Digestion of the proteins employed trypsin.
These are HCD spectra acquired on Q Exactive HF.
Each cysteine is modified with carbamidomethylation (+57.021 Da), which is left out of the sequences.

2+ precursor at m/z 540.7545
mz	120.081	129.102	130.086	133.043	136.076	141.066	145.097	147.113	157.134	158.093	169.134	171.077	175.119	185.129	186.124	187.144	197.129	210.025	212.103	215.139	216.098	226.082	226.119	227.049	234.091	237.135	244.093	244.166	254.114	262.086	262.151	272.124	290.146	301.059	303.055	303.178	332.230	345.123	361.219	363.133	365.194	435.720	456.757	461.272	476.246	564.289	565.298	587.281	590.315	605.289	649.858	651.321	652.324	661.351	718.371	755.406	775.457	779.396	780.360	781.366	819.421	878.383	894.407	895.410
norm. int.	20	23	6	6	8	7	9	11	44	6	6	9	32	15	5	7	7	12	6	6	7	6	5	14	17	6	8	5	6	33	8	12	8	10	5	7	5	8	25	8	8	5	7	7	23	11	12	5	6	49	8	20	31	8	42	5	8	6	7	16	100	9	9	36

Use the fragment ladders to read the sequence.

The neutral mass of the precursor (m/z 540.7545, 2+) is 1079.494 Da.

From the C-terminus, the y series, with water plus one proton (19.018) as its origin:
y1 175.119: +156.101 = R
y2 262.151: +87.032 = S
y3 361.219: +99.068 = V
y4 476.246: +115.027 = D
y5 605.289: +129.043 = E
y6 718.371: +113.082 = L/I
y7 819.421: +101.050 = T
From the last y ion up to MH+: 261.08 = possibly C(+57.02) + T, or M(+15.99) + N

b series, read from the N-terminus, starting from a proton (1.007):
b2 262.086: +261.079 = possibly C(+57.02) + T, or M(+15.99) + N
b3 363.133: +101.047 = T

Result: <261.079>TLEDVSR, incomplete where a mass is shown. L stands for leucine or isoleucine, which have the same mass.

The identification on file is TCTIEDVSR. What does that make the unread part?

TC(+57.02) accounts for the 261.079 gap (calc. 261.078).
The whole peptide comes to 1079.492 Da, against 1079.494 measured.

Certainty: high
Fragment annotation:
175.119 y1+
262.151 y2+
361.219 y3+
476.246 y4+
605.289 y5+
718.371 y6+
819.421 y7+
262.086 b2+
363.133 b3+
158.093 y1-NH3+
587.281 y5-H2O+
345.123 b3-H2O+
234.091 a2+
187.144 int. TI-CO
197.129 int. TI-H2O
215.139 int. TI
133.043 imm. C(cam)
Apparently also in the isolation window: ALNESGNAFR (2+, m/z 539.77): b2+ 185.129, y5+ 564.289, y6+ 651.321, y7+ 780.360, y8+ 894.407